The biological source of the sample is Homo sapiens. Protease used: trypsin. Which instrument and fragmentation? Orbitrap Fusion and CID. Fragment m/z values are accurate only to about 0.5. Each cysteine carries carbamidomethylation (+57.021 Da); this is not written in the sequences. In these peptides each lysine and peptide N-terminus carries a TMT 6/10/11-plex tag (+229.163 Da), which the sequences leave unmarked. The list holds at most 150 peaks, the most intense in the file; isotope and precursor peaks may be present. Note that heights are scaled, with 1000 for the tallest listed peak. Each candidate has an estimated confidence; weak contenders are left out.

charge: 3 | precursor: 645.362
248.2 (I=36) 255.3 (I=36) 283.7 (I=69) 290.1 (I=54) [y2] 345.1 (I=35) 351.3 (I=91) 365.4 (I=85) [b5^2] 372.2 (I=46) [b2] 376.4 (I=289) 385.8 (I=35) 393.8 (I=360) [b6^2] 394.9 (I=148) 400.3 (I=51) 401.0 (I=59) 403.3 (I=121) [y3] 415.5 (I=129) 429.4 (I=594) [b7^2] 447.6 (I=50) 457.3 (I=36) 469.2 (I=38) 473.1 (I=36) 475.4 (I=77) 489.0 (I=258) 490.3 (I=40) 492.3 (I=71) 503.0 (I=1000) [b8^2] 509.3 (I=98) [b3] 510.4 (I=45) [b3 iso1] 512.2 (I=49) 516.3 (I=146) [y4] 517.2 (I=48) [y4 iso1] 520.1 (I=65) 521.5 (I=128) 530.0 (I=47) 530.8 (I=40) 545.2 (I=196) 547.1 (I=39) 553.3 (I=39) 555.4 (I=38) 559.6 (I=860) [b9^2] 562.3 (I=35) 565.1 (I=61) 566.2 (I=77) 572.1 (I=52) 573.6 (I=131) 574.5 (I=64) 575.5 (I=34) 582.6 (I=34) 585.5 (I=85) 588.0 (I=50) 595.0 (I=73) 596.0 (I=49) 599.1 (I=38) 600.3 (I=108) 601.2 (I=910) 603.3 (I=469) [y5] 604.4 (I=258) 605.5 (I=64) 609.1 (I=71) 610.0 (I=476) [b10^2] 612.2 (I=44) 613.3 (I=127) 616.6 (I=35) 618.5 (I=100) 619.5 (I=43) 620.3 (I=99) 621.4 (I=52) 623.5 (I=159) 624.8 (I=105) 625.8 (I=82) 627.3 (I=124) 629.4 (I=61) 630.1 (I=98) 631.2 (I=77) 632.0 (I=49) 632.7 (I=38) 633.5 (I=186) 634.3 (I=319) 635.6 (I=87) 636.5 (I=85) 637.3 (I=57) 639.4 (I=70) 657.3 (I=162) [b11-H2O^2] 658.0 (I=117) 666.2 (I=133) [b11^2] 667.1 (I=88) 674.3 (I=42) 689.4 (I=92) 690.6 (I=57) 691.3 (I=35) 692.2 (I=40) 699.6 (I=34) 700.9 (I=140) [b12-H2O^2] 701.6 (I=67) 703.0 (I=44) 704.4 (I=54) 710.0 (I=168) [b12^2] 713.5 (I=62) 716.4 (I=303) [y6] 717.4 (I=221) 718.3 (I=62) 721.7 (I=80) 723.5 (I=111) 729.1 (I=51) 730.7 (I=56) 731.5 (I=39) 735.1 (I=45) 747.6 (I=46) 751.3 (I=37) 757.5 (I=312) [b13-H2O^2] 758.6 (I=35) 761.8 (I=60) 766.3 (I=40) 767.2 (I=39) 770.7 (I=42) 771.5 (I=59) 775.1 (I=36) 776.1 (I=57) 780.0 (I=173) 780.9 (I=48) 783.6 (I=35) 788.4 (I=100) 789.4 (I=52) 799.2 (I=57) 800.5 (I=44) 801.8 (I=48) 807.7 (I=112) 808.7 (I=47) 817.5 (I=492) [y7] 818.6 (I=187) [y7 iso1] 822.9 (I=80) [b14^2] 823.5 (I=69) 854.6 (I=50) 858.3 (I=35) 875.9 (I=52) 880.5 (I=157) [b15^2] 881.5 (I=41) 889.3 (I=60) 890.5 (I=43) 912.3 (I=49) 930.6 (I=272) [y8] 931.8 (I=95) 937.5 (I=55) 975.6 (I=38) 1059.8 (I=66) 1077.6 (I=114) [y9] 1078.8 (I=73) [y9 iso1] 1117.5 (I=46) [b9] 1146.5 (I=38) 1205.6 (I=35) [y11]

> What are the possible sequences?
AAHGYGAFLTLSILDR
Estimated probability: 99%

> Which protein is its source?
Proteasome subunit beta type-2 (PSMB2, P49721), residues 130 to 145.

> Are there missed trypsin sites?
Zero missed sites.

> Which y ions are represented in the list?
y2, y3, y4, y5, y6, y7, y8, y9 and y11.

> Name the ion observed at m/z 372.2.
mz=372.2; ion=b2; description=the first 2 residues (AA), charge 1+